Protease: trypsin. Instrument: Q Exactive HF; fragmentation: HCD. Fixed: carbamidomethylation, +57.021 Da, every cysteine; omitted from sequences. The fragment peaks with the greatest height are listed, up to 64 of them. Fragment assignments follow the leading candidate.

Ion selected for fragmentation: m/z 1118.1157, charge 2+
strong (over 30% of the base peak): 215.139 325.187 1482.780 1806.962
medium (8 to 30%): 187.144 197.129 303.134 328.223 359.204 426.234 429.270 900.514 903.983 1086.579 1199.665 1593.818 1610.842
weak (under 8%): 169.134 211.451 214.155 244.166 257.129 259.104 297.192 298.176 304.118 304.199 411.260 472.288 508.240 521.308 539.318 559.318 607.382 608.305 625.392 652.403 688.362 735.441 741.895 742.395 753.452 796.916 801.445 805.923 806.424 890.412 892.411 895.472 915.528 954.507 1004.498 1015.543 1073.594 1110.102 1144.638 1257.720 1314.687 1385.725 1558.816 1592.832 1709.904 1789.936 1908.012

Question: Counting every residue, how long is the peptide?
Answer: A total of 21 residues.

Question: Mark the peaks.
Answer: 359.204 is y3 +PSR | 472.288 is y4 +L | 559.318 is y5 +S | 688.362 is y6 +E | 801.445 is y7 +I | 900.514 is y8 +V | 1015.543 is y9 +D | 1086.579 is y10 +A | 1199.665 is y11 +I | 1314.687 is y12 +D | 1385.725 is y13 +A | 1482.780 is y14 +P | 741.895 is y14++ | 1610.842 is y15 +Q | 805.923 is y15++ | 1709.904 is y16 +V | 1806.962 is y17 +P | 903.983 is y17++ | 1908.012 is y18 +T | 954.507 is y18++ | 215.139 is b2 +TI | 328.223 is b3 +L | 429.270 is b4 +T | 625.392 is b6 +PV | 753.452 is b7 +Q | 1592.832 is y15-H2O | 1593.818 is y15-NH3 | 796.916 is y15-H2O++ | 1789.936 is y17-NH3 | 895.472 is y17-NH3++ | 197.129 is b2-H2O | 411.260 is b4-H2O | 607.382 is b6-H2O | 735.441 is b7-H2O | 187.144 is a2 | 298.176 is internal TPV | 325.187 is internal PVQ | 426.234 is internal TPVQ | 608.305 is internal PVQPAD | 742.395 is y14++ M+1 | 806.424 is y15++ M+1

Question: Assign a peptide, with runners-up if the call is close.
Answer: TILTPVQPADIADVIESLPSR - 99%